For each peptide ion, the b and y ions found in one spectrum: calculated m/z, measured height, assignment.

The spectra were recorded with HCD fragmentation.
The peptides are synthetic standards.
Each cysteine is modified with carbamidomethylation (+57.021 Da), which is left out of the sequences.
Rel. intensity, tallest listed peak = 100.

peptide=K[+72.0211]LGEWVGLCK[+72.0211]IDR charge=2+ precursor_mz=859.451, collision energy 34
175.119:100 [y1+],
290.146:28 [y2+],
314.207:88 [b2+],
371.229:97 [b3+],
403.230:17 [y3+],
500.271:55 [b4+],
603.346:25 [y4+],
686.351:26 [b5+],
785.419:14 [b6+],
842.441:6 [b7+],
933.482:40 [y7+],
1347.673:4 [y10+],
1404.694:49 [y11+]

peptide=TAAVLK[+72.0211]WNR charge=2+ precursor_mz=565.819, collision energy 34
173.092:44 [b2+],
175.119:100 [y1+],
244.129:52 [b3+],
289.162:36 [y2+],
338.182:7 [y4++],
343.198:7 [b4+],
394.724:9 [y5++],
475.241:18 [y3+],
675.357:38 [y4+],
788.441:68 [y5+],
887.510:26 [y6+],
958.547:46 [y7+]

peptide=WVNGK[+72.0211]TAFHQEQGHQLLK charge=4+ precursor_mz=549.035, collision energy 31
147.113:100 [y1+],
187.144:13 [y3++],
251.173:1 [y4++],
260.197:17 [y2+],
275.164:5 [y7+++],
286.155:45 [b2+],
319.703:4 [y5++],
348.214:2 [y6++],
373.281:11 [y3+],
400.198:2 [b3+],
406.551:9 [y10+++],
412.243:15 [y7++],
455.574:6 [y11+++],
457.219:10 [b4+],
476.764:3 [y8++],
501.340:29 [y4+],
512.935:2 [y13+++],
557.277:26 [b9++],
598.648:5 [y15+++],
609.323:50 [y10++],
638.398:9 [y5+],
645.315:33 [b16+++],
657.336:6 [b5+],
682.857:37 [y11++],
695.420:9 [y6+],
718.376:41 [y12++],
758.383:1 [b6+],
768.900:86 [y13++],
823.478:8 [y7+],
829.420:3 [b7+],
868.958:4 [y14++],
897.468:26 [y15++],
952.521:1 [y8+],
1080.580:5 [y9+],
1217.639:6 [y10+]

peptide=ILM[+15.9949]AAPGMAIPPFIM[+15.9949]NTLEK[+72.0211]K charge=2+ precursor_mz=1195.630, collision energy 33
147.113:2 [y1+],
227.175:9 [b2+],
347.229:13 [y2+],
374.211:31 [b3+],
445.248:27 [b4+],
476.271:3 [y3+],
516.285:25 [b5+],
589.356:4 [y4+],
690.403:4 [y5+],
703.373:5 [y11++],
801.400:8 [b8+],
804.446:8 [y6+],
872.437:13 [b9+],
951.482:6 [y7+],
985.521:4 [b10+],
1064.566:3 [y8+],
1082.546:3 [y19++],
1082.574:3 [b11+],
1308.687:6 [y10+],
1405.740:100 [y11+],
1518.824:7 [y12+],
1589.861:3 [y13+],
1874.975:11 [y16+]

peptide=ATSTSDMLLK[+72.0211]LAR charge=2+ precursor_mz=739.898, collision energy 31
173.092:68 [b2+],
175.119:100 [y1+],
246.156:52 [y2+],
260.124:3 [b3+],
359.240:60 [y3+],
361.172:5 [b4+],
458.786:3 [y7++],
516.299:2 [y8++],
559.356:70 [y4+],
559.816:5 [y9++],
563.231:9 [b6+],
617.323:3 [b11++],
672.440:63 [y5+],
704.379:9 [y12++],
785.524:29 [y6+],
807.355:11 [b8+],
916.565:23 [y7+],
920.439:3 [b9+],
1031.592:25 [y8+],
1118.624:16 [y9+],
1120.555:3 [b10+],
1219.672:6 [y10+],
1306.703:9 [y11+]

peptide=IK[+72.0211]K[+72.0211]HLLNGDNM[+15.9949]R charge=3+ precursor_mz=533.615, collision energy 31
175.119:71 [y1+],
304.626:6 [y5++],
314.207:27 [b2+],
322.154:4 [y2+],
326.195:62 [b4++],
361.648:4 [y6++],
382.737:50 [b5++],
436.197:58 [y3+],
496.300:16 [b7++],
514.324:14 [b3+],
524.811:4 [b8++],
543.261:10 [y9++],
551.224:11 [y4+],
582.325:6 [b9++],
608.246:51 [y5+],
643.320:43 [y10++],
651.382:85 [b4+],
712.864:5 [b11++],
722.289:100 [y6+],
743.378:58 [y11++],
764.466:40 [b5+],
835.373:38 [y7+],
877.551:6 [b6+],
948.457:19 [y8+],
1048.615:1 [b8+],
1085.516:8 [y9+],
1285.632:4 [y10+]

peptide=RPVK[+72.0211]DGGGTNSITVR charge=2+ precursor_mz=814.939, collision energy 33
175.119:57 [y1+],
254.161:5 [b2+],
274.187:3 [y2+],
375.235:4 [y3+],
527.767:4 [b10++],
553.346:8 [b4+],
571.283:17 [b11++],
638.828:3 [y12++],
668.373:84 [b5+],
678.349:9 [b13++],
689.394:3 [y6+],
736.889:7 [y14++],
782.416:21 [b7+],
839.437:4 [b8+],
940.485:6 [b9+],
961.506:100 [y10+],
1054.528:11 [b10+],
1076.533:12 [y11+],
1141.560:13 [b11+],
1254.644:13 [b12+],
1276.649:11 [y12+],
1355.691:9 [b13+],
1375.718:11 [y13+],
1454.760:12 [b14+],
1472.770:36 [y14+]

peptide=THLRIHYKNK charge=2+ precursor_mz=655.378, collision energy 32
147.113:23 [y1+],
261.156:13 [y2+],
345.190:32 [y5++],
352.198:9 [b3+],
389.251:39 [y3+],
401.732:4 [y6++],
552.314:75 [y4+],
582.325:1 [b9++],
689.373:100 [y5+],
758.442:10 [b6+],
802.457:42 [y6+],
958.558:8 [y7+]

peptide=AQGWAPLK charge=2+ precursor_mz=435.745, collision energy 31
147.113:24 [y1+],
200.103:45 [b2+],
257.124:8 [b3+],
260.197:5 [y2+],
307.687:1 [y5++],
336.197:1 [y6++],
357.250:83 [y3+],
400.227:5 [y7++],
428.287:27 [y4+],
443.204:1 [b4+],
514.241:1 [b5+],
611.294:1 [b6+],
614.366:8 [y5+],
671.388:100 [y6+],
724.378:1 [b7+],
799.446:1 [y7+]

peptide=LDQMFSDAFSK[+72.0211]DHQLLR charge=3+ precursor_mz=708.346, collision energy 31
175.119:100 [y1+],
229.118:42 [b2+],
288.203:20 [y2+],
333.706:5 [y5++],
357.177:51 [b3+],
401.287:9 [y3+],
488.217:4 [b4+],
529.346:8 [y4+],
534.793:5 [y8++],
608.328:6 [y9++],
643.846:37 [y10++],
666.405:16 [y5+],
701.360:28 [y11++],
744.876:83 [y12++],
781.432:26 [y6+],
818.410:33 [y13++],
883.930:38 [y14++],
918.417:1 [b15++],
947.959:2 [y15++],
981.548:10 [y7+],
1005.473:14 [y16++],
1068.580:13 [y8+],
1215.648:11 [y9+],
1286.685:1 [y10+],
1401.712:4 [y11+],
1488.744:6 [y12+]

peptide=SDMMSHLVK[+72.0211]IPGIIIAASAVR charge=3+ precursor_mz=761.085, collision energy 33
175.119:53 [y1+],
432.257:9 [y4+],
503.294:31 [y5+],
534.332:15 [y11++],
574.331:60 [y6+],
687.415:55 [y7+],
800.499:59 [y8+],
913.583:11 [y9+],
970.604:16 [y10+],
1067.657:100 [y11+]

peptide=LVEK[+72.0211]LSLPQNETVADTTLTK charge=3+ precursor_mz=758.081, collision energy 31
147.113:32 [y1+],
213.160:27 [b2+],
248.160:22 [y2+],
361.245:8 [y3+],
371.721:2 [b6++],
375.206:6 [y7++],
462.292:4 [y4+],
542.318:20 [b4+],
563.340:19 [y5+],
655.403:17 [b5+],
678.367:4 [y6+],
709.362:47 [y13++],
749.404:100 [y7+],
848.472:17 [y8+],
855.451:2 [b15++],
855.519:9 [b7+],
949.520:44 [y9+],
1078.563:22 [y10+],
1080.630:2 [b9+],
1192.606:22 [y11+],
1417.717:10 [y13+],
1730.917:2 [y16+]

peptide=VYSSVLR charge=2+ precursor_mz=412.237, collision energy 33
175.119:27 [y1+],
263.139:6 [b2+],
288.203:4 [y2+],
387.271:3 [y3+],
474.303:11 [y4+],
561.336:100 [y5+],
724.399:38 [y6+]

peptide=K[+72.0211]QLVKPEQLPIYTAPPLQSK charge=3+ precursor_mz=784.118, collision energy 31
147.113:40 [y1+],
234.145:4 [y2+],
329.182:29 [b2+],
335.200:1 [y6++],
370.719:1 [y7++],
442.266:22 [b3+],
448.266:6 [b7++],
475.287:1 [y4+],
541.334:18 [b4+],
568.837:12 [b9++],
607.843:1 [y11++],
617.364:6 [b10++],
664.385:2 [y12++],
669.393:100 [y6+],
740.430:11 [y7+],
766.482:4 [b6+],
805.961:3 [b13++],
841.462:21 [y15++],
841.478:21 [y8+],
841.480:21 [b14++],
895.525:6 [b7+],
905.509:1 [y16++],
1004.541:11 [y9+],
1023.583:10 [b8+],
1102.620:1 [b19++],
1117.625:4 [y10+],
1136.667:14 [b9+],
1214.678:9 [y11+],
1346.804:1 [b11+]